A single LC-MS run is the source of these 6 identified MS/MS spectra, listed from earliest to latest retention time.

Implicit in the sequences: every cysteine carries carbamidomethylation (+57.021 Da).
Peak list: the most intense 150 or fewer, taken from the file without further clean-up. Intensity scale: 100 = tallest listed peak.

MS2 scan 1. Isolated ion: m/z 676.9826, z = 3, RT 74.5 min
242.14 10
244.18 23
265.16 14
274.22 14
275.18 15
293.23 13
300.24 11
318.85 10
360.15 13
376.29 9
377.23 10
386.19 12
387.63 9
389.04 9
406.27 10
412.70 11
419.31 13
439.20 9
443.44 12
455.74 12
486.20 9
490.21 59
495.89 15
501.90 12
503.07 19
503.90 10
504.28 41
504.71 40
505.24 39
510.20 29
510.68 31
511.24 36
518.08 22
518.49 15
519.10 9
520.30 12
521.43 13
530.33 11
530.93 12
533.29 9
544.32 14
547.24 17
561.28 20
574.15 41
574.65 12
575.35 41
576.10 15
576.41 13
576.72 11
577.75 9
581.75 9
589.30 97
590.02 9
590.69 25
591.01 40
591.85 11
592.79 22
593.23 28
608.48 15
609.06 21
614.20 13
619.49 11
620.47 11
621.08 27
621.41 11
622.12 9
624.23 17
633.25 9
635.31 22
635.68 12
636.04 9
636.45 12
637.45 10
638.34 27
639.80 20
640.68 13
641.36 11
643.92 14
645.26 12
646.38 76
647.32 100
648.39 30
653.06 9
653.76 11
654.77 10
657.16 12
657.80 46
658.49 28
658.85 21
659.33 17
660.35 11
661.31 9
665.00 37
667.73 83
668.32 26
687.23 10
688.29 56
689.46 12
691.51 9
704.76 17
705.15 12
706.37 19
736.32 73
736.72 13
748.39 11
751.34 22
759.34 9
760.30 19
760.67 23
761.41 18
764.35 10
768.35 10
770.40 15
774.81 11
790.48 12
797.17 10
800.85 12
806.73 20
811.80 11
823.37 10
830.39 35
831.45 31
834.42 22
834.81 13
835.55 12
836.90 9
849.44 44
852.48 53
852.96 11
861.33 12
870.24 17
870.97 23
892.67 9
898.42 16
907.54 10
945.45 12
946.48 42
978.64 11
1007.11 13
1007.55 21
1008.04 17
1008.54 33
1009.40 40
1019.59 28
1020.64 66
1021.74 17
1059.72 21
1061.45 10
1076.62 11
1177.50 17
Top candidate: SGVHVLGTTPACIDMAEDR (prob. 99%)
Species: Prymnesium parvum
Observed mass: 2027.926 Da
Fragment assignments:
244.18 → b3
490.21 → y4
511.24 → b11 2+
589.30 → y10 2+
591.01 → b12 2+
639.80 → y11 2+
647.32 → b13 2+
736.32 → y6
751.34 → b8
770.40 → b15 2+
849.44 → y7
852.48 → b9
1009.40 → y8
1020.64 → b11
1021.74 → b11 M+1
1177.50 → y10

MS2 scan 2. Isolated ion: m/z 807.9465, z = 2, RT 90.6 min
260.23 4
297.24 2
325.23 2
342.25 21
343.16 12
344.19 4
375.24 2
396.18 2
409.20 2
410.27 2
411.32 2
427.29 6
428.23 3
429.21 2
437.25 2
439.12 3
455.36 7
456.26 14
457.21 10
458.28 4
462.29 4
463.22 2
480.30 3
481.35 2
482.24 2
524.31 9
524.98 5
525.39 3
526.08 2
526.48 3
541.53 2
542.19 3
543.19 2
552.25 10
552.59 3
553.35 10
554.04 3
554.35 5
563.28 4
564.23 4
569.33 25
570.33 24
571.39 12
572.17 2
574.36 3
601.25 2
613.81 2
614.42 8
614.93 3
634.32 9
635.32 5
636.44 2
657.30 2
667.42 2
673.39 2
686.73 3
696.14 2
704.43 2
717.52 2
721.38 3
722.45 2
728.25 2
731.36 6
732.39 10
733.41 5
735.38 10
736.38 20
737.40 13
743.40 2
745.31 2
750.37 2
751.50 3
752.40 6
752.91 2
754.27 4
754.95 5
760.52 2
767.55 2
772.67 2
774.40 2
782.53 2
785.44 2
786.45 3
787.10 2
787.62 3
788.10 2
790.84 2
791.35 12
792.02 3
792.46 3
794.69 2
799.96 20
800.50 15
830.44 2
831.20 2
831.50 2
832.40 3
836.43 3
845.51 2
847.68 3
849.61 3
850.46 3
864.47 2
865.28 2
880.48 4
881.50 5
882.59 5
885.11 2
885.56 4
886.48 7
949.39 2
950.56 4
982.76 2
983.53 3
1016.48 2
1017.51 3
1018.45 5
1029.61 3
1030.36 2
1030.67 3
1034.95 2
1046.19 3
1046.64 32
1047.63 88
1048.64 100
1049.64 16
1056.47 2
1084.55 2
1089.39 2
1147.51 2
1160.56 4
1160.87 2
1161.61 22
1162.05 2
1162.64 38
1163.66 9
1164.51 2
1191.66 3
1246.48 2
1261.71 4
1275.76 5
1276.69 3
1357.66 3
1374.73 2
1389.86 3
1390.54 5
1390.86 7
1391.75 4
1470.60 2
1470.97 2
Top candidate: ILDLNPTLTATSDIK (prob. 90%)
Species: Prymnesium parvum
Observed mass: 1613.878 Da
Fragment assignments:
260.23 → y2
342.25 → b3
375.24 → y3
427.29 → a4
455.36 → b4
462.29 → y4
463.22 → y4 M+1
552.25 → b5-NH3
563.28 → y5
569.33 → b5
634.32 → y6
735.38 → y7
830.44 → y8-H2O
880.48 → b8
1046.64 → y10
1160.56 → y11

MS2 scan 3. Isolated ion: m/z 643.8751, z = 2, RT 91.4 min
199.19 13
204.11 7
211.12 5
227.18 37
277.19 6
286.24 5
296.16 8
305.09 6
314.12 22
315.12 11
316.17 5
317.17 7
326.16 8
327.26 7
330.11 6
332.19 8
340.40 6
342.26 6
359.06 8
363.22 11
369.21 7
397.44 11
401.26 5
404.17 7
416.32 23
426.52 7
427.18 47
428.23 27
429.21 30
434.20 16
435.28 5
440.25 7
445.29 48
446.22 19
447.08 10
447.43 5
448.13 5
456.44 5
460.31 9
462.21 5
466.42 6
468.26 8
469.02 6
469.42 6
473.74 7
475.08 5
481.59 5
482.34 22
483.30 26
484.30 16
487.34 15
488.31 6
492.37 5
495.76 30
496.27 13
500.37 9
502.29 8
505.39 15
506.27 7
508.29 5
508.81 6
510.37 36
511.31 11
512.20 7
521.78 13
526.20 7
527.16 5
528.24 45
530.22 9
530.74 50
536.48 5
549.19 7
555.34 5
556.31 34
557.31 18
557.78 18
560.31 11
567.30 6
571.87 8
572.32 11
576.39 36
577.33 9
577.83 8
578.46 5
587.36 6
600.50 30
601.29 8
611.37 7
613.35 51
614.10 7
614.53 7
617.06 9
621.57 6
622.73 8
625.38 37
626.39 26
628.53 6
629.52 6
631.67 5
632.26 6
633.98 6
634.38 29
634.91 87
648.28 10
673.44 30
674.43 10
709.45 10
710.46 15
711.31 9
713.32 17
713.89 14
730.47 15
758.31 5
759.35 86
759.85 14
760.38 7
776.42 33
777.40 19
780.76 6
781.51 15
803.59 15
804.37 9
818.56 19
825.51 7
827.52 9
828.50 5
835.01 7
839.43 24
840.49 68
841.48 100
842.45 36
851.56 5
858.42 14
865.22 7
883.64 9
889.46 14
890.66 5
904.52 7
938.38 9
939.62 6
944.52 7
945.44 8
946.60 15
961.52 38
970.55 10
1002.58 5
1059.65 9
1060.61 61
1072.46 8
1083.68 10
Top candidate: ILVGTNLMQLGK (prob. 99%)
Species: Prymnesium parvum
Observed mass: 1285.736 Da
Fragment assignments:
199.19 → a2
204.11 → y2
227.18 → b2
317.17 → y3
326.16 → b3
427.18 → y4-H2O
445.29 → y4
446.22 → y4 M+1
484.30 → b5
530.74 → y10 2+
576.39 → y5
577.33 → y5 M+1
634.91 → precursor-H2O 2+
803.59 → y7
825.51 → b8-NH3
904.52 → y8
944.52 → y9-NH3
961.52 → y9
970.55 → b9
1060.61 → y10
1083.68 → b10

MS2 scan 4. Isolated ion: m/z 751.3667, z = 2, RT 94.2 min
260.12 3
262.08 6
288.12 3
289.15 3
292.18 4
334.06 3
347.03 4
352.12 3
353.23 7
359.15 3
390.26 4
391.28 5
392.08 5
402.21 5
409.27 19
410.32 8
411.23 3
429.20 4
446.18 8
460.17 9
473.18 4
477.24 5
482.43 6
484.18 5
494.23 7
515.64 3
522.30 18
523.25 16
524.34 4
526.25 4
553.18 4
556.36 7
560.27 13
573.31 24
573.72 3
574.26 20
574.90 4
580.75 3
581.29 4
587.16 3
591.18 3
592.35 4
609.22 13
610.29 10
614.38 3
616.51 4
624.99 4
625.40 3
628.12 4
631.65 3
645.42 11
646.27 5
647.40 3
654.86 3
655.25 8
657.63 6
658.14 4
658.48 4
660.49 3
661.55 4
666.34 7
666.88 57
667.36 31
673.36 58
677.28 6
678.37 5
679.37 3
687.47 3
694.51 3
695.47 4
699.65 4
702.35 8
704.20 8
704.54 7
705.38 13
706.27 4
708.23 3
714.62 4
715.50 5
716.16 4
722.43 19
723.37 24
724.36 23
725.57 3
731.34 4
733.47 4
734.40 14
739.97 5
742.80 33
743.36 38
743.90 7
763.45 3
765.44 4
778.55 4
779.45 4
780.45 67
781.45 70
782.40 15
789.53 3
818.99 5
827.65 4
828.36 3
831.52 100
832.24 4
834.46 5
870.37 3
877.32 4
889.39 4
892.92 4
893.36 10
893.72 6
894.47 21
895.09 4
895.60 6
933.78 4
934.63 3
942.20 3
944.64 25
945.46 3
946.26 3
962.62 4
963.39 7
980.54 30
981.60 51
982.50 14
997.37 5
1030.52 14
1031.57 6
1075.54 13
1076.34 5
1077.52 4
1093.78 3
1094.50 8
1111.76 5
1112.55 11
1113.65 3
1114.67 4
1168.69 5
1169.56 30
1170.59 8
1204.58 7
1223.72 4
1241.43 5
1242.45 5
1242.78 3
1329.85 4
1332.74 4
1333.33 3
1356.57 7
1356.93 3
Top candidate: VAYGMSIGNSLFDK (prob. 99%)
Species: Prymnesium parvum
Observed mass: 1500.719 Da
Fragment assignments:
409.27 → y3
410.32 → y3 M+1
522.30 → b5 or y4
581.29 → a6
609.22 → b6 or y5
705.38 → y6-H2O
706.27 → y6-H2O M+1
722.43 → b7
723.37 → y6
742.80 → precursor-H2O 2+
763.45 → y7-NH3
780.45 → y7
893.36 → b9 or y8
980.54 → y9 or b10
1075.54 → b11-H2O
1076.34 → b11-H2O M+1
1168.69 → y11

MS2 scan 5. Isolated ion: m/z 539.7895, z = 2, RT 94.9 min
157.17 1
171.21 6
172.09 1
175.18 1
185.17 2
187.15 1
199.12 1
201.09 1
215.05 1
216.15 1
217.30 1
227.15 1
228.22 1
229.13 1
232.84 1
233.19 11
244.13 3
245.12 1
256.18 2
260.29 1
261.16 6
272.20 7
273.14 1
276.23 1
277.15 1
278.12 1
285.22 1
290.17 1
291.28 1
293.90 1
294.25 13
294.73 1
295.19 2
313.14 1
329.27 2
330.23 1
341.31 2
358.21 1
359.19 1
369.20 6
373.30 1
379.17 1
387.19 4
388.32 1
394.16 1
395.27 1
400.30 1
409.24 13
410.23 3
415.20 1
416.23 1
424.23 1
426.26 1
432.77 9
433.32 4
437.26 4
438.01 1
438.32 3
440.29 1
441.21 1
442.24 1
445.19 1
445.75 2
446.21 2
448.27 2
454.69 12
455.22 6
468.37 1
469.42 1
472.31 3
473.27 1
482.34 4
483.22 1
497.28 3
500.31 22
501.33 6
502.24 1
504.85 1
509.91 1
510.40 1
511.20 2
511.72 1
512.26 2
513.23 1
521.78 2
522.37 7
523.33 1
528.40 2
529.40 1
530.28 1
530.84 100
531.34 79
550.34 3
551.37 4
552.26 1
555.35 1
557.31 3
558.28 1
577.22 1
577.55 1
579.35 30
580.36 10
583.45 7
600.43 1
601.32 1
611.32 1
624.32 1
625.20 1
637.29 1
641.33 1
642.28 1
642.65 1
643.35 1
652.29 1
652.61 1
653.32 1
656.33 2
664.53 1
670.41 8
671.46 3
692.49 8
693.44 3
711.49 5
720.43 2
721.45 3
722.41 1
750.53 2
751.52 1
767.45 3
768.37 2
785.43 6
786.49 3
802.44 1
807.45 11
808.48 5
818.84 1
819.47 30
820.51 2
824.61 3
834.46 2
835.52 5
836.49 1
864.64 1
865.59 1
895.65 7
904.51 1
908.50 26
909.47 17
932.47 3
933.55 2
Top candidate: GLTDLGLDFK (prob. 99%)
Species: Prymnesium parvum
Observed mass: 1077.564 Da
Fragment assignments:
171.21 → b2
244.13 → a3
272.20 → b3
294.25 → y2
369.20 → b4-H2O
387.19 → b4
388.32 → b4 M+1
409.24 → y3
410.23 → y3 M+1
454.69 → y8 2+
472.31 → a5
482.34 → b5-H2O
483.22 → b5-H2O M+1
500.31 → b5
501.33 → b5 M+1
522.37 → y4
523.33 → y4 M+1
530.84 → precursor-H2O 2+
557.31 → b6
558.28 → b6 M+1
579.35 → y5
580.36 → y5 M+1
670.41 → b7
671.46 → b7 M+1
692.49 → y6
693.44 → y6 M+1
767.45 → b8-H2O
768.37 → b8-H2O M+1
785.43 → b8
786.49 → b8 M+1
807.45 → y7
808.48 → y7 M+1
908.50 → y8
909.47 → y8 M+1
932.47 → b9

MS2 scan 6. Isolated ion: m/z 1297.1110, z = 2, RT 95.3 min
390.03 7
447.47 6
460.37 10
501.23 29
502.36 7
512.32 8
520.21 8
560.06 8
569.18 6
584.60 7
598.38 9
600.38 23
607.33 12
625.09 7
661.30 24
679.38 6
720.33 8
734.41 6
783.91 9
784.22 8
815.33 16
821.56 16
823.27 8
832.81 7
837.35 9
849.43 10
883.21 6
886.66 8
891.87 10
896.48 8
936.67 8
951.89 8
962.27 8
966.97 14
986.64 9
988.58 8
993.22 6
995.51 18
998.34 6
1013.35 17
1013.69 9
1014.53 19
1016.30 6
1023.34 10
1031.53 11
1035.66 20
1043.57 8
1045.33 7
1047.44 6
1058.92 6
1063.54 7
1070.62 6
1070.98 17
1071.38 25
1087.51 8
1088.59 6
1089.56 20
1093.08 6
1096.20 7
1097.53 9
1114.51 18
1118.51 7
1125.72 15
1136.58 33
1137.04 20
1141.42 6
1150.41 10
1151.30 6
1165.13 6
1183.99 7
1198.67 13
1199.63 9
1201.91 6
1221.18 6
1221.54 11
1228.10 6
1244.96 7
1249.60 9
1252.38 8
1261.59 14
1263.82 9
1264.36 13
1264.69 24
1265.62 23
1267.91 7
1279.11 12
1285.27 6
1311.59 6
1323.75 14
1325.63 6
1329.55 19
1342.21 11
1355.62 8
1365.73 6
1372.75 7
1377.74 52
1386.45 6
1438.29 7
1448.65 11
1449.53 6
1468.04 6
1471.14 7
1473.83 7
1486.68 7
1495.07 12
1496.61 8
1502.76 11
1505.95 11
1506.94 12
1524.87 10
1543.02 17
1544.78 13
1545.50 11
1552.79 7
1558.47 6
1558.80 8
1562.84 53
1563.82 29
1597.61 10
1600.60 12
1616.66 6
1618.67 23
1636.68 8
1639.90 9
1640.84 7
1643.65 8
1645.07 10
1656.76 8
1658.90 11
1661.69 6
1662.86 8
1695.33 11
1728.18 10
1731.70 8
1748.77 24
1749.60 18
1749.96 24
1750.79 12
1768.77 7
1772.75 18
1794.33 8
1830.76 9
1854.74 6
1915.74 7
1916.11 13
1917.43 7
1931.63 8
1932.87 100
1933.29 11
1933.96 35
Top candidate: ASADAGSTPSSVNALNDVDTMEVTIK (prob. 99%)
Species: Prymnesium parvum
Observed mass: 2592.207 Da
Fragment assignments:
460.37 → y4
560.06 → b7
661.30 → b8
720.33 → y6
821.56 → y7
936.67 → y8
966.97 → y18 2+
1013.35 → b12-H2O
1031.53 → b12
1035.66 → y9
1089.56 → y21 2+
1150.41 → y10
1151.30 → y10 M+1
1198.67 → b14-H2O
1199.63 → b14-H2O M+1
1261.59 → y25 2+
1264.69 → y11
1265.62 → y11 M+1
1311.59 → b15-H2O
1329.55 → b15
1377.74 → y12
1448.65 → y13
1449.53 → y13 M+1
1544.78 → y14-H2O
1558.80 → b17
1562.84 → y14
1563.82 → y14 M+1
1639.90 → b18-H2O
1748.77 → y16
1749.60 → y16 M+1
1772.75 → b19
1932.87 → y18

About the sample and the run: Biological source: Prymnesium parvum. Sample conditions: strain: 12B1; material: lyophilized cell pellet; extract: tryptic peptides (urea/SDS lysate). Enzymatic digestion was performed using trypsin. Measured on Orbitrap Fusion (CID). MS2 resolution: low (0.5 m/z tolerance).